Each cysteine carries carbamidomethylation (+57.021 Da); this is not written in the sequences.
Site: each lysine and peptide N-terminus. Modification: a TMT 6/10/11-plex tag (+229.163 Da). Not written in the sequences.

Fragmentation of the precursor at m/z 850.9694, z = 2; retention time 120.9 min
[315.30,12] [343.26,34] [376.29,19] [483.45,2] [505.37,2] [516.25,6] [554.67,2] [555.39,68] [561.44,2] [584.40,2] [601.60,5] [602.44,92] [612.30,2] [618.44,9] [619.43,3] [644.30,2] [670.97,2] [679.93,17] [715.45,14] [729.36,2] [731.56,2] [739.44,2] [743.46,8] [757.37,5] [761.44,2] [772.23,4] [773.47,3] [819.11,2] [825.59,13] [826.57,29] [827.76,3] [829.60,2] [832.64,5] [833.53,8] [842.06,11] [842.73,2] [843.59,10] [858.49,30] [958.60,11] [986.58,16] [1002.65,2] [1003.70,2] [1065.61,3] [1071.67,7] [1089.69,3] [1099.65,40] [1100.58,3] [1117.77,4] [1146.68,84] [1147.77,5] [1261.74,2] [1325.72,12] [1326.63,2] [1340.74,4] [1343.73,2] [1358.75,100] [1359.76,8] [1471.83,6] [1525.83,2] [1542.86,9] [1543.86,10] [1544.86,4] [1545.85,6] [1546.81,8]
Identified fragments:
| m/z | ion |
|---|---|
| 315.30 | a1 |
| 343.26 | b1 |
| 376.29 | y1 |
| 505.37 | y2 |
| 555.39 | b3 |
| 602.44 | y3 |
| 670.97 | y10-H2O++ |
| 679.93 | y10++ |
| 715.45 | y4 |
| 743.46 | b5 |
| 825.59 | y5-H2O |
| 826.57 | y5-NH3 |
| 827.76 | y5-NH3 isotope |
| 842.06 | parent-H2O++ |
| 843.59 | y5 |
| 858.49 | b6 |
| 958.60 | y6 |
| 986.58 | b7 |
| 1089.69 | y7 |
| 1099.65 | b8 |
| 1100.58 | b8 isotope |
| 1146.68 | y8 |
| 1147.77 | y8 isotope |
| 1261.74 | y9 |
| 1325.72 | b10 |
| 1326.63 | b10 isotope |
| 1340.74 | y10-H2O |
| 1358.75 | y10 |
| 1359.76 | y10 isotope |
What it could be:
1. LPDGMDQLPEK 99%
PTMs: only the fixed ones
Elemental formula: C69[13C]8H127N15[15N]2O23S
Calculated mass: 1699.9221 Da
Cleavages seen: 10 of 10
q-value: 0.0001
Protein: MORC family CW-type zinc finger protein 3 (MORC3, Q14149)
Taxon: Homo sapiens
Observed mass: 1699.924 Da
Residues whose order the peaks leave open: none

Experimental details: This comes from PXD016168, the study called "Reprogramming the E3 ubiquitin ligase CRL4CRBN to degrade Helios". Sample: Homo sapiens. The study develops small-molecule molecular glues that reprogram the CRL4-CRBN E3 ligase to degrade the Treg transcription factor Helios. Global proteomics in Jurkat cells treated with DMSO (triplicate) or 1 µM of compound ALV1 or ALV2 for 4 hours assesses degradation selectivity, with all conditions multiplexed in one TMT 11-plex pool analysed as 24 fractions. Recorded for this sample: run type: fraction series; strain: Jurkat; material: cells; health: T-cell acute lymphoblastic leukemia cell line; time: 4 hours; tmt channels: vehicle (DMSO) x3, ALV1 1 µM, ALV2 1 µM; fraction: 14. The peptides come from proteins digested with trypsin. The peptide ions were fragmented by CID; the mass spectrometer was Orbitrap Fusion Lumos. Fragment m/z values are accurate only to about 0.5.